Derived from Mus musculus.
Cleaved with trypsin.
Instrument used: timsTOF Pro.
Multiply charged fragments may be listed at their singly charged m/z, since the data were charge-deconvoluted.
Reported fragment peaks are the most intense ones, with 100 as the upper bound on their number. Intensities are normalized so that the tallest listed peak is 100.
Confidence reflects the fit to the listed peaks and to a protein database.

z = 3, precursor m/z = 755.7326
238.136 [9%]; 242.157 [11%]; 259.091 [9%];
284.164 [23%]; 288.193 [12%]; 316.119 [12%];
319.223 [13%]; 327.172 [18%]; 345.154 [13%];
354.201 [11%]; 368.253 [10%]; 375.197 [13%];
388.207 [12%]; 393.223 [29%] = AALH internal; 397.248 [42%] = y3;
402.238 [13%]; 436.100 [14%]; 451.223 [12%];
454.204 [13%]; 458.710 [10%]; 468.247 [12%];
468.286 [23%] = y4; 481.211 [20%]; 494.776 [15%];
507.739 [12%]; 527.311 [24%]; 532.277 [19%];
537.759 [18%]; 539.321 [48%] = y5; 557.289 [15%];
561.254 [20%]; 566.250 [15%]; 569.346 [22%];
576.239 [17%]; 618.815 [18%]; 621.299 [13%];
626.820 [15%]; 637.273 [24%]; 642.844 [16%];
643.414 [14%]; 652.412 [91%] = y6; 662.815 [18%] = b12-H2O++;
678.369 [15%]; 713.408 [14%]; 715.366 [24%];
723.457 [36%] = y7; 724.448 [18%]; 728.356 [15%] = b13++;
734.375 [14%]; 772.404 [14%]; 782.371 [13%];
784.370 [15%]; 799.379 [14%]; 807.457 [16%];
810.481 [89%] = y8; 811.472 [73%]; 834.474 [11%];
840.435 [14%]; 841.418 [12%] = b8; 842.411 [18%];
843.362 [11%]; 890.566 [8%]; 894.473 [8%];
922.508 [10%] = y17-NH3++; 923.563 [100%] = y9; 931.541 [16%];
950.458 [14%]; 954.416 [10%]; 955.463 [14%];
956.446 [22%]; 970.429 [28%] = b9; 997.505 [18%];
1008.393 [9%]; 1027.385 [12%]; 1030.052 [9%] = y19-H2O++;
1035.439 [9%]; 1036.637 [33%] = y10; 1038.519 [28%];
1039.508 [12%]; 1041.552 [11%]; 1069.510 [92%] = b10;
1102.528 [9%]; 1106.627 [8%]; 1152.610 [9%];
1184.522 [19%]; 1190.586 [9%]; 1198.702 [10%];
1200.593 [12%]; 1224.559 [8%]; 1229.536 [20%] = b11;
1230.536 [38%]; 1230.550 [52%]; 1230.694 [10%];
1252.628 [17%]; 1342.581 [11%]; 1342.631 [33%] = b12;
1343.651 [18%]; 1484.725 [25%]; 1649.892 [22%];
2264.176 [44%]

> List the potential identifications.
1) STSELVHSEVC(cam)LLSALAALHK (0.99)

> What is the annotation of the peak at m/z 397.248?
Ion: y3. m/z: 397.248. Corresponds to the last 3 residues (LHK), charge 1+.

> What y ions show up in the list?
y3, y4, y5, y6, y7, y8, y9 and y10.